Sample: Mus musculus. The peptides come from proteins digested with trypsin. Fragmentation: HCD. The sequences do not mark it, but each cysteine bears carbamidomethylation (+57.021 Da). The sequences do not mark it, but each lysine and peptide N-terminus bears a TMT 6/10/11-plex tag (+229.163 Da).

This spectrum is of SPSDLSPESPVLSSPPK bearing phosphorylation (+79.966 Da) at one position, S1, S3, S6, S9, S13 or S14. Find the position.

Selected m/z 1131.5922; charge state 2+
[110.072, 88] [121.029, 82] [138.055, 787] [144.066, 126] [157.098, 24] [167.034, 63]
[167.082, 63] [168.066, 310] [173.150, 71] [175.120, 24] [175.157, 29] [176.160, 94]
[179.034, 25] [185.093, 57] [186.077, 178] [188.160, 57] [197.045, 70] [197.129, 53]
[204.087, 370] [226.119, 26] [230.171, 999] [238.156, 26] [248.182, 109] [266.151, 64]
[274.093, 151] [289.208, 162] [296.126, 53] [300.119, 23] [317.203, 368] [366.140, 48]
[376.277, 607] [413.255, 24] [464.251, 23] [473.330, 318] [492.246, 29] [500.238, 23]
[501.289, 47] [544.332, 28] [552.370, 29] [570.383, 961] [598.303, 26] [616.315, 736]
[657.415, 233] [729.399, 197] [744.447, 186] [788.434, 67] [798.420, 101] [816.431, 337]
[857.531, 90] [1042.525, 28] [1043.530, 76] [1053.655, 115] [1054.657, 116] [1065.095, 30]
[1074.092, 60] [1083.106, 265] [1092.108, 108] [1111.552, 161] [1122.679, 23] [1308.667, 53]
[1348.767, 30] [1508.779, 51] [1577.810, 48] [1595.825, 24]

Localization to S9 is in line with b6 at 816.431 and b8 at 1042.525; localization to S6 is not. The signal assigned to y5 at 744.447, y6 at 857.531 and y8 at 1053.655 is compatible with S9 and not with S13. Agreement with y4 at 657.415, y5 at 744.447 and y8 at 1053.655 is found for S9 but not for S14. The site is S9: SPSDLSPES(ph)PVLSSPPK.

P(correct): 99%
What each peak is: 157.098 = internal PS-28, 167.082 = internal PS-18, 185.093 = internal PS, 197.129 = internal PV, 230.171 = intact tag, 289.208 = a1, 300.119 = internal PSD, 317.203 = b1, 376.277 = y1, 473.330 = y2, 500.238 = internal PSDLS, 501.289 = b3, 552.370 = y3-18, 570.383 = y3, 598.303 = b4-18, 616.315 = b4, 657.415 = y4, 729.399 = b5, 744.447 = y5, 788.434 = a6, 798.420 = b6-18, 816.431 = b6, 857.531 = y6, 1042.525 = b8, 1053.655 = y8, 1054.657 = y8 13C, 1111.552 = b9-98, 1122.679 = y9-98, 1348.767 = y11-98